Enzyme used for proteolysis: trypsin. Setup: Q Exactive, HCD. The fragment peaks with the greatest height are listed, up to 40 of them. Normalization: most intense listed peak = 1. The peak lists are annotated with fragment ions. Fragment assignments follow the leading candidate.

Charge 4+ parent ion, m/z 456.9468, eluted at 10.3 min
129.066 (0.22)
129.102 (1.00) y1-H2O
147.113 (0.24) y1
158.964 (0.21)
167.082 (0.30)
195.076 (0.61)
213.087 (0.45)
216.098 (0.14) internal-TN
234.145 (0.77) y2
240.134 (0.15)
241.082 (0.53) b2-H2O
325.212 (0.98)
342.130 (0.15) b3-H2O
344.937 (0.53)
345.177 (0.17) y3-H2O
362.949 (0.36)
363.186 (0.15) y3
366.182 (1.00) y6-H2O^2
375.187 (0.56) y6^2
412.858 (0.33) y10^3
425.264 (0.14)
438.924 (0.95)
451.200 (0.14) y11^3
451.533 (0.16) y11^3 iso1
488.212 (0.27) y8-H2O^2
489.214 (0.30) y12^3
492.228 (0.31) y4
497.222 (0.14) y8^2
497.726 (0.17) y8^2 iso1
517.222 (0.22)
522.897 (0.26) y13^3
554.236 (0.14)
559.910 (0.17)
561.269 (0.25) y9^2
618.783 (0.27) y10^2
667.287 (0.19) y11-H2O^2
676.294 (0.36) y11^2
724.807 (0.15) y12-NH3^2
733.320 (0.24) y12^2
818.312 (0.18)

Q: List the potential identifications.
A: EETNDDKEDEKEESK
Confidence in the match: high

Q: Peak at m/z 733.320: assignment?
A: At m/z 733.320 the ion is y12^2, which denotes the last 12 residues (NDDKEDEKEESK), charge 2+.

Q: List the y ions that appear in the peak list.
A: y1, y2, y3, y4, y6, y8, y9, y10, y11, y12 and y13.